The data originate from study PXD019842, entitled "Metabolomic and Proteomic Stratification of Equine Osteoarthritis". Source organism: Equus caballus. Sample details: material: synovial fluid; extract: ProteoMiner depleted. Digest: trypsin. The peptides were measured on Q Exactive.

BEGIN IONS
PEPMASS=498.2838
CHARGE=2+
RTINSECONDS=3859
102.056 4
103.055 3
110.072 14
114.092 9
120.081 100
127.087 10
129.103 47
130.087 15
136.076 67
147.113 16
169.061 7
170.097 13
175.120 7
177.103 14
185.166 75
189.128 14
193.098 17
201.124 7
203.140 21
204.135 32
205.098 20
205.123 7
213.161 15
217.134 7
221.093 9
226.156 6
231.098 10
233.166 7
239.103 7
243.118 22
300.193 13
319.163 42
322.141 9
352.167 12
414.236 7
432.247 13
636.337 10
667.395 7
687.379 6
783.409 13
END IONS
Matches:
#1 LVFGFLN(+0.98)GK (99%)
Molecular formula: C49H74N10O12
Precursor mass error: +4.3 ppm
Explained intensity: 59%
Precursor neutral mass: 994.553 Da
Order not shown by the fragments: L1-V2, G4-F5
Explained peaks:
* 120.081 = imm F
* 129.103 = y(1)-18
* 130.087 = y(1)-17
* 147.113 = y(1)
* 177.103 = internal FG-28
* 185.166 = a(2)
* 204.135 = y(2)
* 205.098 = internal FG
* 213.161 = b(2)
* 319.163 = y(3)
* 352.167 = internal FGF
* 414.236 = y(4)-18
* 432.247 = y(4)
* 636.337 = y(6)
* 783.409 = y(7)